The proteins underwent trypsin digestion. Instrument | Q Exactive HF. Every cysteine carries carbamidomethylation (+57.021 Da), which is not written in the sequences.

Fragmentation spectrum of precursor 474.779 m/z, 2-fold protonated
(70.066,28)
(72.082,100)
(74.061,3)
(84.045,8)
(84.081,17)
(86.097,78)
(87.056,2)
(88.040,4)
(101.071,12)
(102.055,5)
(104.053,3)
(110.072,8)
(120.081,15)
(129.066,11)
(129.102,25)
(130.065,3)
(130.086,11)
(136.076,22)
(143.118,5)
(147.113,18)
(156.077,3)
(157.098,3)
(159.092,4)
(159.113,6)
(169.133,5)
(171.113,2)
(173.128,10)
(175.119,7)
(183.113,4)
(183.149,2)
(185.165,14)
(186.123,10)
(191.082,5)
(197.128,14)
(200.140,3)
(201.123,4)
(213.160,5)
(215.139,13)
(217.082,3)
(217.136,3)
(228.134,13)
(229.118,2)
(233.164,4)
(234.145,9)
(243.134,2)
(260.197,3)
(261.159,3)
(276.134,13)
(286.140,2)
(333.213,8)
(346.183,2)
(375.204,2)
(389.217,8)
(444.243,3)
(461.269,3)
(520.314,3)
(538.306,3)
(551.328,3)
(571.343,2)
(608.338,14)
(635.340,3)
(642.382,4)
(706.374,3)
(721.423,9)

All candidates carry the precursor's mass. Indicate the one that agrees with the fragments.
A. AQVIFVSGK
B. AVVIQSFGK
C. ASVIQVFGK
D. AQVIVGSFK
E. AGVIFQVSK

Answer: E
Compare the matched b and y ions: 1 for A, 2 for B, 1 for C, 1 for D and 8 for E.

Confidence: near certain, 99%
Annotation:
- 147.113: y1 +K
- 234.145: y2 +S
- 333.213: y3 +V
- 461.269: y4 +Q
- 608.338: y5 +F
- 721.423: y6 +I
- 129.066: b2 +AG
- 228.134: b3 +V
- 129.102: y1-H2O
- 130.086: y1-NH3
- 444.243: y4-NH3
- 101.071: a2
- 200.140: a3
- 157.098: internal GV
- 185.165: internal VI-CO
- 213.160: internal VI
- 233.164: internal IF-CO
- 261.159: internal IF
- 276.134: internal FQ
- 375.204: internal FQV
- 389.217: internal IFQ
- 72.082: imm V
- 84.045: imm Q-NH3
- 84.081: imm K-NH3
- 86.097: imm L/I
- 120.081: imm F